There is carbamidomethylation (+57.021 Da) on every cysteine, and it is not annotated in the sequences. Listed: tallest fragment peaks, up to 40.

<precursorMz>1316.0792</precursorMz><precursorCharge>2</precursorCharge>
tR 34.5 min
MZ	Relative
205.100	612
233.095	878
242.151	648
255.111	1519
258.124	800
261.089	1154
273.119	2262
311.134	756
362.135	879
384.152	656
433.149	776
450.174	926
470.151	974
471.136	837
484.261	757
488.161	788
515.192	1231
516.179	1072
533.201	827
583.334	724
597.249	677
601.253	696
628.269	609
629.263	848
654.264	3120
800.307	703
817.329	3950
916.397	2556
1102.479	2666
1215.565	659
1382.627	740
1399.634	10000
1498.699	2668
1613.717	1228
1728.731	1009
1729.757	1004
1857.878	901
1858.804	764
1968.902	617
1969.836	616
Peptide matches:
  GNTMEIQEDDVPSLWVYGFCDR, probability 99%
Modifications: only the fixed ones; Chemical formula: C114H167N29O39S2; Precursor mass error: +0.8 ppm; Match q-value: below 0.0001; Protein match: Beta-crystallin B1 (Crybb1, Q9WVJ5); Protein positions: 159-180; Observed mass: 2630.144 Da
Assignments: 205.100: TM-CO internal | 233.095: TM internal | 242.151: IQ internal | 255.111: b3-H2O | 261.089: ME internal | 273.119: b3 | 362.135: TME internal | 433.149: y3-NH3 | 450.174: y3 | 488.161: QEDD internal | 515.192: b5-H2O | 516.179: b5-NH3 | 533.201: b5 | 597.249: y4 | 628.269: b6-H2O | 629.263: b6-NH3 | 654.264: y5 | 800.307: y6-NH3 | 817.329: y6 | 916.397: y7 | 1102.479: y8 | 1215.565: y9 | 1382.627: y11-NH3 | 1399.634: y11 | 1498.699: y12 | 1613.717: y13

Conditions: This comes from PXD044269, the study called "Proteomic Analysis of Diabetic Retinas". The sample analysed here came from Mus musculus. The study asks how diabetes changes the retinal proteome and O-glycoproteome in mice. Retinas from streptozotocin-induced diabetic and vehicle-treated control mice were taken 12 weeks after injection and analysed by global GeLC-MS/MS proteomics, with a separate O-glycan enriched workflow. enzyme=trypsin. Mass spectrometer used: LTQ Orbitrap Velos.